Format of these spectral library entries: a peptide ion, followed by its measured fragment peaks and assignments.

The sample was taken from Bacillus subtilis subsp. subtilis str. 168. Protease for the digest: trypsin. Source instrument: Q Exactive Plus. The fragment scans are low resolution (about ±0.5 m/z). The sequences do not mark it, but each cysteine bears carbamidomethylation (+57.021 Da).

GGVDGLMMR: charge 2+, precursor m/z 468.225
169.09  228; 175.13  797 y1; 184.26  102; 186.12  150; 213.87  1284; 215.05  464; 230.20  153; 272.03  157; 283.05  158; 287.12  193
301.12  177; 306.25  2981 y2; 311.06  311 b4-H2O; 329.11  3066 b4; 339.31  277; 358.36  292; 368.22  705 b5-H2O; 385.11  280; 386.17  669 b5; 402.33  717
411.28  1443 y7(2+); 424.20  565; 435.96  631; 437.28  8916 y3; 438.37  1041 y3+i; 481.17  1274 b6-H2O; 499.24  2739 b6; 500.28  187 b6+i; 550.38  2042 y4; 551.40  310 y4+i
554.30  100; 567.20  135; 601.75  119; 607.34  6841 y5; 608.40  908 y5+i; 612.14  738; 630.23  1448 b7; 631.25  178 b7+i; 648.36  608; 704.47  977
705.44  188; 706.38  184; 722.36  10000 y6; 723.45  1598 y6+i; 726.31  230; 733.27  359 a8; 743.31  737 b8-H2O; 761.35  873 b8; 762.33  199 b8+i; 803.46  122
Assignment confidence: almost certain, 99%

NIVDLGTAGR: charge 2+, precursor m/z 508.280
183.05  192; 189.03  127; 200.18  2239 a2; 217.01  301; 228.05  1656 b2; 232.22  296 y2; 296.09  118; 303.23  265 y3; 307.16  111; 310.27  122 b3-NH3
314.89  142; 327.21  1147 b3; 343.32  168; 375.31  207; 378.19  213; 403.30  315; 404.29  740 y4; 447.29  660; 456.40  389; 458.63  300
461.33  2610 y5; 473.19  395; 476.49  616; 527.29  201; 537.22  194; 538.31  281 b5-NH3; 555.24  1129 b5; 556.28  224 b5+i; 574.38  577 y6; 595.28  207 b6-NH3
612.41  459 b6; 616.42  482; 671.60  347; 682.66  131; 687.55  687; 689.48  3357 y7; 690.52  184 y7+i; 700.29  203; 713.35  182; 766.46  148 b8-H2O
770.60  646 y8-H2O; 771.51  137; 784.42  298 b8; 788.51  10000 y8; 789.60  1182 y8+i; 800.44  601; 828.53  239; 851.31  119; 911.67  122
Assignment confidence: almost certain, 99%

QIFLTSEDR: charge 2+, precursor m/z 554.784
175.21  718 y1; 191.15  210; 196.23  1200; 214.16  327 a2; 219.06  3113; 224.15  718 b2-H2O; 226.09  322; 233.16  272; 235.66  159; 236.28  441
241.30  160; 242.16  244 b2; 243.13  156; 254.24  883; 290.03  3071 y2; 294.18  545; 300.16  416; 318.14  10000; 319.15  434; 325.27  679
361.15  442; 371.16  612; 372.05  930; 389.12  7334 b3; 390.21  568 b3+i; 419.26  1007 y3; 425.35  1764 y7-H2O(2+); 437.13  753; 456.71  862; 472.27  921
484.33  1153 b4-H2O; 485.25  1254 b4-NH3; 502.43  1598 b4; 506.30  5059 y4; 508.22  857; 519.26  1226; 523.59  1193; 586.19  1490; 589.24  624 y5-H2O; 607.31  9517 y5
608.41  673 y5+i; 612.63  423; 630.56  269; 636.53  213; 655.12  381; 684.56  230; 702.48  317 y6-H2O; 720.41  2629 y6; 735.40  172; 736.33  177
783.51  253; 792.29  248; 801.59  719 b7-H2O; 808.46  475; 830.38  237; 849.61  325; 867.49  6323 y7; 868.43  240 y7+i; 880.58  180; 916.55  404 b8-H2O
943.55  297; 961.43  240; 962.65  167; 987.76  168
Assignment confidence: almost certain, 99%